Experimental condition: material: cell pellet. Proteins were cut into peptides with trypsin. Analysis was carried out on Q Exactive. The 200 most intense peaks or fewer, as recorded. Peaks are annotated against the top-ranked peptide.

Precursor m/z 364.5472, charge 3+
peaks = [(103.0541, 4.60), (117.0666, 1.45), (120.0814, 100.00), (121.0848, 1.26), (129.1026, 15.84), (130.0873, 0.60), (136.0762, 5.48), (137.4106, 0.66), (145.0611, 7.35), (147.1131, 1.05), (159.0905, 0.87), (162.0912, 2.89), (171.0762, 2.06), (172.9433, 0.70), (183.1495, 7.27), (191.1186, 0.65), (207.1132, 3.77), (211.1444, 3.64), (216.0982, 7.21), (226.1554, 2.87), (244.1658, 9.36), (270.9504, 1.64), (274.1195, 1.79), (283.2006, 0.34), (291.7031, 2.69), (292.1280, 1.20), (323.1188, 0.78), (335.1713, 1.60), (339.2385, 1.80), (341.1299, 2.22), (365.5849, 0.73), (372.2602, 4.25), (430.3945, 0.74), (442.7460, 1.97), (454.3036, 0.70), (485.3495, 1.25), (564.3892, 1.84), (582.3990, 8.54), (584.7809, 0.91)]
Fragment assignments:
y1 +K	147.1131
y2 +P	244.1658
y3 +K	372.2602
y4 +I	485.3495
y5 +P	582.3990
y5²⁺	291.7031
b3 +FSG	292.1280
y1-H2O	129.1026
y1-NH3	130.0873
y2-H2O	226.1554
b3-H2O	274.1195
a2	207.1132
internal-SG-CO	117.0666
internal-SG	145.0611
internal-PI-CO	183.1495
internal-PI	211.1444
internal-SGA	216.0982
internal-PIK	339.2385
immonium F	120.0814
immonium F M+1	121.0848
Suggested sequence: FSGAFPIKPK [99%]
Modified residues: none; Theoretical neutral mass: 1090.6175 Da; Error: +2.1 ppm; Bond coverage: 6 of 9; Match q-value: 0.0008; Observed mass: 1090.620 Da